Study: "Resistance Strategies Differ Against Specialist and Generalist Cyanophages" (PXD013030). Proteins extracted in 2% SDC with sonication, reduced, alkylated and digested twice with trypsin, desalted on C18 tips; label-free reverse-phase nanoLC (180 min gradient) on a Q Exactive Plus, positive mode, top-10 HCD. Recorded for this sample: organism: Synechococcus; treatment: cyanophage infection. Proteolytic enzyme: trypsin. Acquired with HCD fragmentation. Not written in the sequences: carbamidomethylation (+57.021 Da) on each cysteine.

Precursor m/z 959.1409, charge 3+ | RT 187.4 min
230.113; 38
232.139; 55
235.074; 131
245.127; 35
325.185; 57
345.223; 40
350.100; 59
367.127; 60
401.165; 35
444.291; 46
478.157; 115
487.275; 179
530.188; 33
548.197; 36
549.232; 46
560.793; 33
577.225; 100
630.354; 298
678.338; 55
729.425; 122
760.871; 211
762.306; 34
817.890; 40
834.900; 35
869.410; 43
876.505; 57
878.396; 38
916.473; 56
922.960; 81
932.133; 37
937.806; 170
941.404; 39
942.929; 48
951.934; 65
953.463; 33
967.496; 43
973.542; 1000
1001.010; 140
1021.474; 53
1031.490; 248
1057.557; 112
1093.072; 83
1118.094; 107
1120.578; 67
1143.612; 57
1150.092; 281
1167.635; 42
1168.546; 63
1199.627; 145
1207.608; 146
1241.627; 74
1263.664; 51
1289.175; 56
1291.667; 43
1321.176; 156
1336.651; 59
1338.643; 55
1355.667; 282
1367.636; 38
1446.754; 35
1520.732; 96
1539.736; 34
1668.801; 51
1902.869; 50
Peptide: SM(ox)DQVNALRPLNPSESM(ox)PFVGEVLGR
Confidence: firm
Modifications: oxidation on M2 and oxidation on M17 | Elemental formula: C122H199N35O41S2 | Error: +0.2 ppm | Matched intensity: 90% | Cleavages seen: 19 of 25 | Precursor neutral mass: 2874.401 Da | Residues whose order the peaks leave open: S1-M2, P10-L11, P13-S14, P18-F19, G21-E22, G25-R26
Peak annotations: y2 +GR at 232.139, y3 +L at 345.223, y4 +V at 444.291, y6 +GE at 630.354, y7 +V at 729.425, y9 +PF at 973.542, y9²⁺ at 487.275, y10 +M(ox) at 1120.578, y10²⁺ at 560.793, y11 +S at 1207.608, y12 +E at 1336.651, y14 +PS at 1520.732, y14²⁺ at 760.871, y15²⁺ +N at 817.890, y17²⁺ +PL at 922.960, y18²⁺ +R at 1001.010, y19²⁺ +L at 1057.557, y20²⁺ +A at 1093.072, y21²⁺ +N at 1150.092, y22²⁺ +V at 1199.627, y23²⁺ +Q at 1263.664, y24²⁺ +D at 1321.176, b2 +SM(ox) at 235.074, b3 +D at 350.100, b4 +Q at 478.157, b5 +V at 577.225, b7 +NA at 762.306, b9 +LR at 1031.490, b11 +PL at 1241.627, b12 +N at 1355.667, b12²⁺ at 678.338, b15 +PSE at 1668.801, b15²⁺ at 834.900, b17 +SM(ox) at 1902.869, b17²⁺ at 951.934, y11-CH4SO at 1143.612, y21-CH4SO²⁺ at 1118.094, y24-CH4SO²⁺ at 1289.175, b9-CH4SO at 967.496, b12-CH4SO at 1291.667, b12-NH3 at 1338.643, b16-H2O²⁺ at 869.410, b17-H2O²⁺ at 942.929, a5 at 549.232, precursor-CH4SO³⁺ at 937.806, precursor-NH3³⁺ at 953.463, int(PF) at 245.127, int(PLN) at 325.185, int(PSES) at 401.165, int(PSESM(ox)) at 548.197